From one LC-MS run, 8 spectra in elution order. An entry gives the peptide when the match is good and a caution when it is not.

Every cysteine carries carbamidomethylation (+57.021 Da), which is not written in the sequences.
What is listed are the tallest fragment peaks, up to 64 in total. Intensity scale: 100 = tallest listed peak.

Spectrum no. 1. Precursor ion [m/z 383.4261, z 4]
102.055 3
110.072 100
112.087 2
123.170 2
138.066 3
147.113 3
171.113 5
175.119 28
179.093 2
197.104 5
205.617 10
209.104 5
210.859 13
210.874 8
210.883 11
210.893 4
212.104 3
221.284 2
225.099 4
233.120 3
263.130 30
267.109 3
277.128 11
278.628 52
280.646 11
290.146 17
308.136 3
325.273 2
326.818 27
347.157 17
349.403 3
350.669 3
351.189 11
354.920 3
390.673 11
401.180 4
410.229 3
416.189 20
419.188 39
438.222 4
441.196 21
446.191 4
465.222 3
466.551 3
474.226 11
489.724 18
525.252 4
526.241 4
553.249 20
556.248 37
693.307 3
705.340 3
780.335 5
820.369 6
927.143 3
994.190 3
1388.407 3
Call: DGSRHPTSHHEDR
Reliability: high
Could also be: n/a
Error: +2.2 ppm
Explained intensity: 72%
Order not shown by the fragments: D1-R4
Peak assignments: 175.12 = y1+ | 290.15 = y2+ | 419.19 = y3+ | 556.25 = y4+ | 278.63 = y4++ | 693.31 = y5+ | 347.16 = y5++ | 780.34 = y6+ | 390.67 = y6++ | 441.20 = y7++ | 489.72 = y8++ | 326.82 = y8+++ | 416.19 = b4+ | 553.25 = b5+ | 277.13 = b5++ | 401.18 = y3-H2O+ | 820.37 = b8-H2O+ | 525.25 = a5+ | 197.10 = int SH-CO | 225.10 = int SH | 267.11 = int HE | 438.22 = int GSRH | 102.06 = E immonium | 110.07 = H immonium | 112.09 = R-NH3 immonium

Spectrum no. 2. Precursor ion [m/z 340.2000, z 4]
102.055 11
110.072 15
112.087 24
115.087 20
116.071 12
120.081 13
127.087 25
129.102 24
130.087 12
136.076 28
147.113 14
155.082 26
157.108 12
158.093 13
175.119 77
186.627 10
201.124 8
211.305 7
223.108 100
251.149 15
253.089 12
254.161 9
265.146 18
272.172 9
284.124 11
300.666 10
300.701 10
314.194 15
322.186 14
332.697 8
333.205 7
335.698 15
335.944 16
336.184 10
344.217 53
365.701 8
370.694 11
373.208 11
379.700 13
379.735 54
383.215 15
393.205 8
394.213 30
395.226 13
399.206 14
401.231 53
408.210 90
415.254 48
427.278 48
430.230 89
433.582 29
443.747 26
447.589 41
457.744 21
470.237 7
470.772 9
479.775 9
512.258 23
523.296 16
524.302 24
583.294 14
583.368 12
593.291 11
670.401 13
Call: RRSEAASGVLRR
Reliability: high
Could also be: n/a
Error: +0.8 ppm
Explained intensity: 53%
Order not shown by the fragments: L10-R11
Peak assignments: 175.12 = y1+ | 300.70 = y5++ | 344.22 = y6++ | 379.74 = y7++ | 415.25 = y8++ | 479.78 = y9++ | 523.30 = y10++ | 401.23 = y11+++ | 157.11 = b2++ | 265.15 = b4++ | 300.67 = b5++ | 336.18 = b6++ | 379.70 = b7++ | 408.21 = b8++ | 457.74 = b9++ | 395.23 = b11+++ | 158.09 = y1-NH3+ | 314.19 = y2-NH3+ | 427.28 = y3-NH3+ | 583.37 = y5-NH3+ | 670.40 = y6-NH3+ | 470.77 = y9-H2O++ | 383.22 = b3-NH3+ | 512.26 = b4-NH3+ | 583.29 = b5-NH3+ | 370.69 = b7-H2O++ | 399.21 = b8-H2O++ | 335.70 = precursor-H2O++++ | 335.94 = precursor-NH3++++ | 102.06 = E immonium | 112.09 = R-NH3 immonium

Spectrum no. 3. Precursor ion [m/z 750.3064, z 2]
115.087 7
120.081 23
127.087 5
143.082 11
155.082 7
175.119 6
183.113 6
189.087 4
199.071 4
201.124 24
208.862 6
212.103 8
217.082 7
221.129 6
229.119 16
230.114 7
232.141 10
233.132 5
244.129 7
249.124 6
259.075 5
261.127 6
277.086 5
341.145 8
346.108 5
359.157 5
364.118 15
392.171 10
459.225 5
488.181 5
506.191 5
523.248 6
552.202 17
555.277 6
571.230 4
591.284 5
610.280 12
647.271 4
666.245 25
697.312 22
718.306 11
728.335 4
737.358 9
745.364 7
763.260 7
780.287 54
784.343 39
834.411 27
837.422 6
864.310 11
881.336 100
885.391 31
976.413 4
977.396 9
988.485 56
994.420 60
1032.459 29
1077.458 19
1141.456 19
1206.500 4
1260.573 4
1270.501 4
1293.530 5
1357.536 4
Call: AASEM[Oxidation]LTNNCCGR
Reliability: high
Could also be: n/a
Error: +1.3 ppm
Explained intensity: 57%
Order not shown by the fragments: none
Peak assignments: 175.12 = y1+ | 232.14 = y2+ | 392.17 = y3+ | 552.20 = y4+ | 666.25 = y5+ | 780.29 = y6+ | 881.34 = y7+ | 994.42 = y8+ | 1141.46 = y9+ | 571.23 = y9++ | 1270.50 = y10+ | 1357.54 = y11+ | 143.08 = b2+ | 230.11 = b3+ | 359.16 = b4+ | 506.19 = b5+ | 763.26 = y6-NH3+ | 864.31 = y7-NH3+ | 976.41 = y8-H2O+ | 977.40 = y8-NH3+ | 1077.46 = y9-CH4SO+ | 1206.50 = y10-CH4SO+ | 1293.53 = y11-CH4SO+ | 212.10 = b3-H2O+ | 341.15 = b4-H2O+ | 488.18 = b5-H2O+ | 555.28 = b6-CH4SO+ | 115.09 = a2+ | 718.31 = precursor-CH4SO++ | 189.09 = int SE-CO | 199.07 = int SE-H2O | 217.08 = int SE | 233.13 = int M[Oxidation]L-CO | 259.08 = int EM[Oxidation]-H2O | 261.13 = int M[Oxidation]L | 277.09 = int EM[Oxidation] | 346.11 = int SEM[Oxidation]-H2O | 364.12 = int SEM[Oxidation]

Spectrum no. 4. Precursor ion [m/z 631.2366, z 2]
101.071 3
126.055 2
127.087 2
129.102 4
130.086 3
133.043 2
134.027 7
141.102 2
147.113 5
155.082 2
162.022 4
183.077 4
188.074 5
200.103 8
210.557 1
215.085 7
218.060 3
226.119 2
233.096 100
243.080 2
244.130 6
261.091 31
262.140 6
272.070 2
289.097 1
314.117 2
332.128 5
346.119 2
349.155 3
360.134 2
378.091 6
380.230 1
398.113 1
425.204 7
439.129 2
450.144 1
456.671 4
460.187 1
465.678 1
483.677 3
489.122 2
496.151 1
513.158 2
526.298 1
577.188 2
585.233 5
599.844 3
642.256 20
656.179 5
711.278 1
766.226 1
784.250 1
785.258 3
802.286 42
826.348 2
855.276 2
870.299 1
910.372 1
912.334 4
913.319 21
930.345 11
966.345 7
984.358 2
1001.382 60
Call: CVAQCGCYDK isolated at M+1
Reliability: fairly high
Could also be: n/a
Explained intensity: 52%
Order not shown by the fragments: C1-V2
Peak assignments: 147.11 = y1+ | 262.14 = y2+ | 425.20 = y3+ | 585.23 = y4+ | 642.26 = y5+ | 802.29 = y6+ | 930.35 = y7+ | 465.68 = y7++ | 1001.38 = y8+ | 129.10 = y1-H2O+ | 130.09 = y1-NH3+ | 244.13 = y2-H2O+ | 785.26 = y6-NH3+ | 912.33 = y7-H2O+ | 913.32 = y7-NH3+ | 456.67 = y7-H2O++ | 984.36 = y8-NH3+ | 133.04 = a1+ | 200.10 = int AQ | 218.06 = int CG | 289.10 = int QC | 346.12 = int QCG | 360.13 = int AQC | 378.09 = int CGC | 439.13 = int CYD | 496.15 = int GCYD | 101.07 = Q immonium

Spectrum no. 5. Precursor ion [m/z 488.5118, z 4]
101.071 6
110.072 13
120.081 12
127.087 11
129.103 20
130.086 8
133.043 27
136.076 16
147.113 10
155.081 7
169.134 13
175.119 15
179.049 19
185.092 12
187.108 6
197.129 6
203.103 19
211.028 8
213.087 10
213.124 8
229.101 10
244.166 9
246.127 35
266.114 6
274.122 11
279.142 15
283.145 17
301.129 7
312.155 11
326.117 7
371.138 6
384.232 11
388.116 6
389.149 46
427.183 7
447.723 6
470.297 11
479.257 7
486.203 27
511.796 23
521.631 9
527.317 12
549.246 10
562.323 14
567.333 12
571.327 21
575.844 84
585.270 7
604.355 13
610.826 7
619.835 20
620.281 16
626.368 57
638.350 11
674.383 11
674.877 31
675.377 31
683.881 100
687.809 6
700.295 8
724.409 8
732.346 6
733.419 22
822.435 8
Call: CLDPVDTPNPTRRKPGK
Reliability: high
Could also be: n/a
Error: +3.9 ppm
Explained intensity: 64%
Order not shown by the fragments: C1-L2, P10-G16
Peak assignments: 147.11 = y1+ | 470.30 = y8++ | 527.32 = y9++ | 575.84 = y10++ | 384.23 = y10+++ | 626.37 = y11++ | 683.88 = y12++ | 733.42 = y13++ | 521.63 = y14+++ | 274.12 = b2+ | 389.15 = b3+ | 486.20 = b4+ | 585.27 = b5+ | 700.30 = b6+ | 129.10 = y1-H2O+ | 130.09 = y1-NH3+ | 187.11 = y2-NH3+ | 567.33 = y10-NH3++ | 674.88 = y12-H2O++ | 724.41 = y13-H2O++ | 371.14 = b3-H2O+ | 133.04 = a1+ | 246.13 = a2+ | 127.09 = int PG-CO | 155.08 = int PG | 169.13 = int PV-CO | 185.09 = int DP-CO | 197.13 = int PV | 213.09 = int DP | 312.16 = int DPV | 427.18 = int DPVD | 675.38 = y12-H2O++ isotope

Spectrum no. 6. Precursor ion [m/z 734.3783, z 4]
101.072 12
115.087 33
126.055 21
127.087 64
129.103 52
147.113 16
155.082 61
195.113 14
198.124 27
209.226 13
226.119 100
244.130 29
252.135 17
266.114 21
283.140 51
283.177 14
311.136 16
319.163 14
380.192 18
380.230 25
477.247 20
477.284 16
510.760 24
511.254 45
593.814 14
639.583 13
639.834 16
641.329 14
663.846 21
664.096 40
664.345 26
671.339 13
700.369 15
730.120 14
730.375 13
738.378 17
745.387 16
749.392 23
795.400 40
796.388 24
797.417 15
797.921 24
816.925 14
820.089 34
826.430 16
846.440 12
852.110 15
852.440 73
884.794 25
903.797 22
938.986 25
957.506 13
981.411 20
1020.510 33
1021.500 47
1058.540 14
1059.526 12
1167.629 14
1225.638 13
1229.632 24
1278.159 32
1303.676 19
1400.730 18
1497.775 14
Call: PQGPPPQGGNKPQGPPPPGKPQ[Deamidated]GPPPQGDK
Reliability: high
Could also be: n/a
Error: +1.9 ppm
Explained intensity: 77%
Order not shown by the fragments: P1-Q2, P6-K11, P12-Q13, P18-K20, P21-Q22, P25-Q27, G28-D29
Peak assignments: 147.11 = y1+ | 319.16 = y3+ | 641.33 = y6+ | 738.38 = y7+ | 795.40 = y8+ | 1021.50 = y10+ | 511.25 = y10++ | 1303.68 = y13+ | 1400.73 = y14+ | 1497.78 = y15+ | 749.39 = y15++ | 797.92 = y16++ | 826.43 = y17++ | 938.99 = y19++ | 1229.63 = y25++ | 820.09 = y25+++ | 1278.16 = y26++ | 852.44 = y26+++ | 884.79 = y27+++ | 663.85 = y27++++ | 903.80 = y28+++ | 226.12 = b2+ | 283.14 = b3+ | 380.19 = b4+ | 477.25 = b5+ | 1058.54 = b11+ | 957.51 = b20++ | 129.10 = y1-H2O+ | 244.13 = y2-H2O+ | 266.11 = b3-NH3+ | 198.12 = a2+ | 730.12 = precursor-NH3++++ | 127.09 = int GP-CO | 155.08 = int GP | 195.11 = int PP | 252.14 = int GPP | 283.18 = int PGK | 380.23 = int PPGK | 477.28 = int PPPGK | 101.07 = Q immonium | 664.10 = y27++++ isotope | 664.35 = y27++++ 2nd isotope | 730.38 = precursor-NH3++++ isotope

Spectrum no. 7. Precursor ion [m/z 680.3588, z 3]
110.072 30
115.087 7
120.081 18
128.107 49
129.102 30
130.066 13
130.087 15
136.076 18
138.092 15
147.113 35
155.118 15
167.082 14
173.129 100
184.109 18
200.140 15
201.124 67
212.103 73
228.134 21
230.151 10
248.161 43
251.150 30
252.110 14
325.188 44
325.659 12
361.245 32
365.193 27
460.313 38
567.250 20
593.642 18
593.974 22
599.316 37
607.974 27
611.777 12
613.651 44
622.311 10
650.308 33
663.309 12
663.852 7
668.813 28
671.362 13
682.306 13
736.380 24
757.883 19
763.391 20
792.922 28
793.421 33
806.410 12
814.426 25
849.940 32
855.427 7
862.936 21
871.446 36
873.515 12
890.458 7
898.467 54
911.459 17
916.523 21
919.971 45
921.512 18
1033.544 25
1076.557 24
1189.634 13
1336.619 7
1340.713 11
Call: VTPNLMGHLCGNQ[Deamidated]RVLTK
Reliability: medium
Could also be: VTPNLMGHLCGN[Deamidated]QRVLTK - very low
The doubt is over which residue is modified.
Peak assignments, taking the likeliest candidate: 147.11 = y1+ | 248.16 = y2+ | 361.25 = y3+ | 460.31 = y4+ | 916.52 = y8+ | 1076.56 = y9+ | 1189.63 = y10+ | 663.85 = y11++ | 757.88 = y13++ | 814.43 = y14++ | 871.45 = y15++ | 919.97 = y16++ | 613.65 = y16+++ | 201.12 = b2+ | 129.10 = y1-H2O+ | 130.09 = y1-NH3+ | 230.15 = y2-H2O+ | 862.94 = y15-NH3++ | 911.46 = y16-NH3++ | 173.13 = a2+ | 325.19 = int PNL | 650.31 = int PNLMGH | 110.07 = H immonium

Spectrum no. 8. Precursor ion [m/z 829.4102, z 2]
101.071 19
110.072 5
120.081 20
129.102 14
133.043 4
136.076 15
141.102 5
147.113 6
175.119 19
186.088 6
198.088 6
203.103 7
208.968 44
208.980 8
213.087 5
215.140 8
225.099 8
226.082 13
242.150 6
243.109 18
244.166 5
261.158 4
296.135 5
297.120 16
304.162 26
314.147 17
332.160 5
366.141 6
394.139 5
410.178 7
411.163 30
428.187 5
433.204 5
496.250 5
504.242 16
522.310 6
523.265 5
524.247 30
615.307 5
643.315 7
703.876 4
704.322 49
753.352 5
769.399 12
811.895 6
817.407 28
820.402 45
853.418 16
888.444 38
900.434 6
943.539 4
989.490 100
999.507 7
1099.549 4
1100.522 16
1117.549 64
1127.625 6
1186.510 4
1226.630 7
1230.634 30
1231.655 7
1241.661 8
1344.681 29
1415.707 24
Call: QNANLQTAIAEAEQ[Deamidated]R
Reliability: high
Could also be: n/a
Error: -0.5 ppm
Explained intensity: 71%
Order not shown by the fragments: Q1-N2, A10-E11
Peak assignments: 175.12 = y1+ | 304.16 = y2+ | 433.20 = y3+ | 504.24 = y4+ | 704.32 = y6+ | 817.41 = y7+ | 888.44 = y8+ | 989.49 = y9+ | 1117.55 = y10+ | 1230.63 = y11+ | 1344.68 = y12+ | 1415.71 = y13+ | 243.11 = b2+ | 314.15 = b3+ | 428.19 = b4+ | 1099.55 = y10-H2O+ | 1100.52 = y10-NH3+ | 225.10 = b2-H2O+ | 226.08 = b2-NH3+ | 296.14 = b3-H2O+ | 297.12 = b3-NH3+ | 410.18 = b4-H2O+ | 411.16 = b4-NH3+ | 523.27 = b5-H2O+ | 524.25 = b5-NH3+ | 753.35 = b7-NH3+ | 101.07 = a1+ | 820.40 = precursor-H2O++ | 186.09 = int NA | 242.15 = int LQ

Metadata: Sample: Homo sapiens. Conditions of this sample: material: stimulated saliva; extract: LysC and trypsin digest; method: nano-LC C18 reversed phase, Q Exactive HF, top12 DDA HCD. Enzymatic digestion was performed using trypsin. Peptides were fragmented with HCD.